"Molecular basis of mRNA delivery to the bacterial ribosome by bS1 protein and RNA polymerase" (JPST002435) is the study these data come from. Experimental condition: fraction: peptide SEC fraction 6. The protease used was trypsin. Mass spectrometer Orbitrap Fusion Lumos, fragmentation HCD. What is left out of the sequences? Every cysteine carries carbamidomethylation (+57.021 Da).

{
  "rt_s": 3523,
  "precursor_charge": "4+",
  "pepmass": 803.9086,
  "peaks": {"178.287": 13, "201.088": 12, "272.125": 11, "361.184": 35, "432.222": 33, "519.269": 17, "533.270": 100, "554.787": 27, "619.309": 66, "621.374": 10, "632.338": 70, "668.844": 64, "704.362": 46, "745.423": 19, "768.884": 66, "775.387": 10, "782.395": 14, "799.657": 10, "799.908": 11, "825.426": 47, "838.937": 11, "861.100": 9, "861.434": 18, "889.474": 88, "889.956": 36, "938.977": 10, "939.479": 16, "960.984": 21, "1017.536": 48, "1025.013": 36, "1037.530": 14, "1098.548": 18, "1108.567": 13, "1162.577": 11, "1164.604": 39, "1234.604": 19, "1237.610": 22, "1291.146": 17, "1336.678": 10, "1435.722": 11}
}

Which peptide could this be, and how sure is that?
KHEIISEAEAEVAEIQE(me)QFQSGLVTAGER
Assignment confidence: fairly high
Lower-ranked matches: n/a

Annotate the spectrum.
int(EA) = 201.088; int(QE(me)) = 272.125; y3 = 361.184; y4 = 432.222; b9++ = 519.269; y5 = 533.270; b10++ = 554.787; b11++ = 619.309; b5 = 621.374; y6 = 632.338; b12++ = 668.844; b13++ = 704.362; y7 = 745.423; b14++ = 768.884; b20+++ = 775.387; y14++ = 782.395; precursor-NH3++++ = 799.657; precursor-NH3++++ M+1 = 799.908; b15++ = 825.426; y15++ = 838.937; b23+++ = 861.100; b23+++ M+1 = 861.434; y9 = 889.474; y17++ = 938.977; y17++ M+1 = 939.479; b17++ = 960.984; y10 = 1017.536; b18++ = 1025.013; b9 = 1037.530; b19++ = 1098.548; b10 = 1108.567; b20++ = 1162.577; y11 = 1164.604; b22++ = 1234.604; b11 = 1237.610; b23++ = 1291.146; b12 = 1336.678; y13 = 1435.722

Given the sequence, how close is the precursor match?
The mass error is +1.7 ppm, as the calculated m/z is 803.9072.

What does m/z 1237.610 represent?
At m/z 1237.610 the ion is b11, which denotes the first 11 residues (KHEIISEAEAE), charge 1+.